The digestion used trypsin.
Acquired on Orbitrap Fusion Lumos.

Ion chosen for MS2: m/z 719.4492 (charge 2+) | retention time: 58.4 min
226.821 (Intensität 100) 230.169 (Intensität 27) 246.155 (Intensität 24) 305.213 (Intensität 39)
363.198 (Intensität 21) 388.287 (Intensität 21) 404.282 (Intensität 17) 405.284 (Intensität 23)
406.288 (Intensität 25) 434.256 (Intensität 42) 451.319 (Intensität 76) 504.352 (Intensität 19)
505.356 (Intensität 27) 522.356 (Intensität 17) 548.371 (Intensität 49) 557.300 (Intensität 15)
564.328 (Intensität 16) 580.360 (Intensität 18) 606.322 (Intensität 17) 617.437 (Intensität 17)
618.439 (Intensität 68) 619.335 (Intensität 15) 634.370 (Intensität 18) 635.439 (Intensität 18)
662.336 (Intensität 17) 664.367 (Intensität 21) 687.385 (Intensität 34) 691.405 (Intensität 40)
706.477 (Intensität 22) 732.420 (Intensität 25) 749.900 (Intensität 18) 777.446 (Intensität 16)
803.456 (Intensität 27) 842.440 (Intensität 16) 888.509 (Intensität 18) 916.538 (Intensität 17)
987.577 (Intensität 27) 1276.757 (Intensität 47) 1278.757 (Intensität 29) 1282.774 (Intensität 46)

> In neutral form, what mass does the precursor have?
1436.884 Da, from (m/z − 1.00728) × 2.

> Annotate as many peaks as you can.
451.319	y1
522.356	y2
635.439	y3
706.477	y4
434.256	b1
619.335	b3
732.420	b4
803.456	b5
916.538	b6
987.577	b7
305.213	intact tag

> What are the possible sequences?
(tmtpro)-EQGLALAK(tmtpro)
Match confidence: confident, 99%

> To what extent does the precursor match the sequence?
The calculated m/z comes out at 719.4497, for an error of -0.7 ppm.

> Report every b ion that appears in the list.
b1, b3, b4, b5, b6 and b7.